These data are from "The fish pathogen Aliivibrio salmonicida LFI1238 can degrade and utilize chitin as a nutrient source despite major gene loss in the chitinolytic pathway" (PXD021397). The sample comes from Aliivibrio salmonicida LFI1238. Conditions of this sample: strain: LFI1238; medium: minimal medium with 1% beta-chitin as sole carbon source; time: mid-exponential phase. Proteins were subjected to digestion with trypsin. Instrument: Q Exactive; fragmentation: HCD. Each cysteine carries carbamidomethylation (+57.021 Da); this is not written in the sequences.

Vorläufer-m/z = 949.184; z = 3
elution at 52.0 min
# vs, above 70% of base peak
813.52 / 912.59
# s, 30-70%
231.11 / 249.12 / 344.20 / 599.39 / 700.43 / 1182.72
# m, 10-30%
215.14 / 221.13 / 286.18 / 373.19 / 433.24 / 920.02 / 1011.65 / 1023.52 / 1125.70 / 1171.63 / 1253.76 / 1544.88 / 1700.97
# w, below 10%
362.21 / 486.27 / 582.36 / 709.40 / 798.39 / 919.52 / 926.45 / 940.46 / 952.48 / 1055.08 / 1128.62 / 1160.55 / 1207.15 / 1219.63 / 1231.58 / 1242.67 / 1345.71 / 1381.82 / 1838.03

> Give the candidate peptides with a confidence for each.
FTIAASFGNVHGVYQAGNVVLTPTILR (very high)

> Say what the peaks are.
y8 (912.59), y7 (813.52), y5 (599.39), b3-18 (344.20), y6 (700.43), b2-18 (231.11), b2 (249.12), y11 (1182.72), a2 (221.13), y16 (1700.97), y14 (1544.88), y12 (1253.76), y9 (1011.65), int TIA (286.18), b4 (433.24), y17^2+ 13C (920.02), y22^2+ (1171.63), int TI (215.14), y10 (1125.70), y23^2+ (1207.15), b3 (362.21), y13 (1381.82), y24^2+ (1242.67), y17 (1838.03), b5-18 (486.27), y17^2+ (919.52), y5-17 (582.36)